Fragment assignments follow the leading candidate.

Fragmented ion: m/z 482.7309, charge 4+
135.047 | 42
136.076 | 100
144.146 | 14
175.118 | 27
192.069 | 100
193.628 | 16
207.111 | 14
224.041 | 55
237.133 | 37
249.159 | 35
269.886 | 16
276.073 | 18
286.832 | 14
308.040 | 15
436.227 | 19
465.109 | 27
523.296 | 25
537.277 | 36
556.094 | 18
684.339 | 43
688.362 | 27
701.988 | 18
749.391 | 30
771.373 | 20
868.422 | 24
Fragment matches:
ion	m/z
y1 +R	175.118
y3 +NF	436.227
y4 +T	537.277
y5 +F	684.339
y6 +S	771.373
y7 +P	868.422
Best hit: KGADHTPEHSPSFTNFR (90%)
PTMs: none; Precursor error: -1.4 ppm; Intensity explained: 21%; Bond coverage: 6 of 16; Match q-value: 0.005; Protein: Bromodomain adjacent to zinc finger domain protein 1A (Baz1a, O88379); Location: 1361-1377; Measured neutral mass: 1926.894 Da; Stretches of unproven order: K1-S10, N15-F16

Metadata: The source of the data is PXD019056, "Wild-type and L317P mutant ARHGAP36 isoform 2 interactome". The origin of the sample is Mus musculus. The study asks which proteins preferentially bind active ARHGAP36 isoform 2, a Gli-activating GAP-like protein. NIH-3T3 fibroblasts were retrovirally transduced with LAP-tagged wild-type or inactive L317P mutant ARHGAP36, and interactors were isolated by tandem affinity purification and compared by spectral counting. For digestion, trypsin was used.